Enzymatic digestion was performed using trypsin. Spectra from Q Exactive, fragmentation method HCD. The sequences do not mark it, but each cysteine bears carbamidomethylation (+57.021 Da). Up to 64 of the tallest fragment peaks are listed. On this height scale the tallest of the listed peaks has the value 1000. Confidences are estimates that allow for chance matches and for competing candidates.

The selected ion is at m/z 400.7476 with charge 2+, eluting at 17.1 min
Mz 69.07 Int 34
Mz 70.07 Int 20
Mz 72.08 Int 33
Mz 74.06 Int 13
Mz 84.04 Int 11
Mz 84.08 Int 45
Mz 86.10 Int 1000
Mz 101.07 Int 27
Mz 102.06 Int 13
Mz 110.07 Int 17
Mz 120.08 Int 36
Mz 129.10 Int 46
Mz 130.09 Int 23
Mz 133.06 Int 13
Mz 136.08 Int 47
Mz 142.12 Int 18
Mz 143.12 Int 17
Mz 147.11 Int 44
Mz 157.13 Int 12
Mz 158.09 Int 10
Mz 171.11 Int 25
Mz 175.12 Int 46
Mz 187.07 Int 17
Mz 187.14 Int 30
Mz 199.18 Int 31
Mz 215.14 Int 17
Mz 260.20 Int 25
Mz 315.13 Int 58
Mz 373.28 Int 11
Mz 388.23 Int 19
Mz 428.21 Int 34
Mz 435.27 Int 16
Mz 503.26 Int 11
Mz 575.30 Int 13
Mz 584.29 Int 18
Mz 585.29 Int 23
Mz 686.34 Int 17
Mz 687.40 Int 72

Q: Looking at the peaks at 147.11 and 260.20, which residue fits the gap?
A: The step is 113.09; leucine or isoleucine (L/I) has residue mass 113.08 and matches it.

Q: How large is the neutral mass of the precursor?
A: 799.481 Da, found by subtracting 1.00728 from the m/z and multiplying the difference by 2.

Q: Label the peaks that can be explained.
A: 86.10 immonium L/I; 687.40 y6; 315.13 internal GEQ; 129.10 y1-H2O; 84.08 immonium K-NH3; 147.11 y1; 428.21 b4; 101.07 immonium Q; 260.20 y2; 171.11 b2; 130.09 y1-NH3; 143.12 a2; 187.07 internal GE; 102.06 immonium E; 373.28 y3; 84.04 immonium E-H2O

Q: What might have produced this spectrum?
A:
* IGEQLLK (prob. 0.95)

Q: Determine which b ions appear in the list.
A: b2 and b4.